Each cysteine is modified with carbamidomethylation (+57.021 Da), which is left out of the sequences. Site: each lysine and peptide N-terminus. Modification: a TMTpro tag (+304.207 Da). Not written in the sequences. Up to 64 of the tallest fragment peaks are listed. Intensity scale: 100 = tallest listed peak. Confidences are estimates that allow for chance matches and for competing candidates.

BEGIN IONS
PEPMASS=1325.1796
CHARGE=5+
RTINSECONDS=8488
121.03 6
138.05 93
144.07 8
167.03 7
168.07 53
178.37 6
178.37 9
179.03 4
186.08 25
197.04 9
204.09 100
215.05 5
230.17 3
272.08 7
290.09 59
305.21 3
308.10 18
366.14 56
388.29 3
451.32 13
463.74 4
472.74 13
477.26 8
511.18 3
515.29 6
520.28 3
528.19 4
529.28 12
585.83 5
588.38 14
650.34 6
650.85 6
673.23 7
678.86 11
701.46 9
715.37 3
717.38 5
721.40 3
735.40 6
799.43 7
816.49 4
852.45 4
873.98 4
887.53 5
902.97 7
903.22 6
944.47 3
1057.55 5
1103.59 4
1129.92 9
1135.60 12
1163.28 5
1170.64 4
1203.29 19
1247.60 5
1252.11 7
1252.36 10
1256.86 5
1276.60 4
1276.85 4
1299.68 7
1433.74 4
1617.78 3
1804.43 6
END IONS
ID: GDTHTQILEGLQFN(HexNAc5Hex6NeuGc4)LTQTSEADIHK picked at isotope +1 [0.90]
Theoretical neutral mass: 6619.8620 Da
Share of listed intensity explained: 80%
Residues whose order the peaks leave open: G1-D2, T3-H4, T5-Q6, F13-L15, T16-T18, S19-E20
Explained peaks: 138.05 is oxonium HexNAc fragment, 144.07 is oxonium HexNAc fragment, 168.07 is oxonium HexNAc-2H2O, 186.08 is oxonium HexNAc-H2O, 204.09 is oxonium HexNAc, 290.09 is oxonium NeuGc-H2O, 305.21 is whole tag, 308.10 is oxonium NeuGc, 366.14 is oxonium HexHexNAc, 451.32 is y1, 463.74 is b6-H2O²⁺, 472.74 is b6²⁺, 477.26 is b2, 520.28 is b7-H2O²⁺, 528.19 is oxonium Hex2HexNAc, 529.28 is b7²⁺, 585.83 is b8²⁺, 588.38 is y2, 650.34 is b9²⁺, 650.85 is b9²⁺+i, 678.86 is b10²⁺, 701.46 is y3, 715.37 is b4, 717.38 is y10²⁺, 735.40 is b11²⁺, 799.43 is b12²⁺, 816.49 is y4, 887.53 is y5, 944.47 is b6, 1057.55 is b7, 1103.59 is y7, 1135.60 is Y0³⁺, 1170.64 is b8, 1203.29 is Y1³⁺, 1299.68 is b9, 1804.43 is Y1²⁺

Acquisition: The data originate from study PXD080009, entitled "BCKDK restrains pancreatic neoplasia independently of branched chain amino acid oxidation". Species: Mus musculus. Recorded for this sample: material: pancreas tissue; extract: phosphopeptide enrichment (Fe-NTA). The protease used was trypsin. Instrument and fragmentation method: Orbitrap Fusion Lumos, HCD.